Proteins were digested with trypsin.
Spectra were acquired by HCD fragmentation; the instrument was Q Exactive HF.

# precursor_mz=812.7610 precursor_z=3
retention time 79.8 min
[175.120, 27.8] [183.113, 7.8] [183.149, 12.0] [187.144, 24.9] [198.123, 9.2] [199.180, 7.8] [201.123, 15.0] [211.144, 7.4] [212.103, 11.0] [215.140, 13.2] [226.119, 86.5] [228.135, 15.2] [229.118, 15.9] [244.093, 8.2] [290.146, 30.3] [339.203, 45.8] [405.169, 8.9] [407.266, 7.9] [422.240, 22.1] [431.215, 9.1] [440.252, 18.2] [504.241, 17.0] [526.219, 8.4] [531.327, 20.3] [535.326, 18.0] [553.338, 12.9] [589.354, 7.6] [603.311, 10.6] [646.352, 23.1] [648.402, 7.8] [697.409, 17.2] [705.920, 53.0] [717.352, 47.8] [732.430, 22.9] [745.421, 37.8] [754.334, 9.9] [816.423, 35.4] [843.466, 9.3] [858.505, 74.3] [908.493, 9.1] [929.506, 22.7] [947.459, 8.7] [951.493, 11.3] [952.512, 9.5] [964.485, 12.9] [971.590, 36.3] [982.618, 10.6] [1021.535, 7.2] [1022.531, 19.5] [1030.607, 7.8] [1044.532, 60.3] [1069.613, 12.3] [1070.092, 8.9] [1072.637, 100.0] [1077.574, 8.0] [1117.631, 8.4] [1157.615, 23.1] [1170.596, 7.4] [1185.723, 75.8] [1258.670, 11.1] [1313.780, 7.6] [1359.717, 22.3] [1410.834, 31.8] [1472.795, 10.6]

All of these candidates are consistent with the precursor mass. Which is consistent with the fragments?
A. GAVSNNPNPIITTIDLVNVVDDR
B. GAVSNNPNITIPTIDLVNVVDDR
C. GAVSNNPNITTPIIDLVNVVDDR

GAVSNNPNPIITTIDLVNVVDDR, candidate A. Tally of matched b and y ions: 16 for A, 13 for B and 12 for C.

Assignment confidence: 99%
Marked peaks: 1044.532 -> y9 | 717.352 -> y6 | 816.423 -> y7 | 290.146 -> y2 | 175.120 -> y1 | 1157.615 -> y10 | 929.506 -> y8 | 1359.717 -> y12 | 422.240 -> internal PNPI | 535.326 -> internal PNPII | 504.241 -> y4 | 228.135 -> b3 | 964.485 -> b10 | 1258.670 -> y11 | 603.311 -> y5 | 1472.795 -> y13 | 431.215 -> internal TTID | 405.169 -> y3 | 947.459 -> b10-17 | 1077.574 -> b11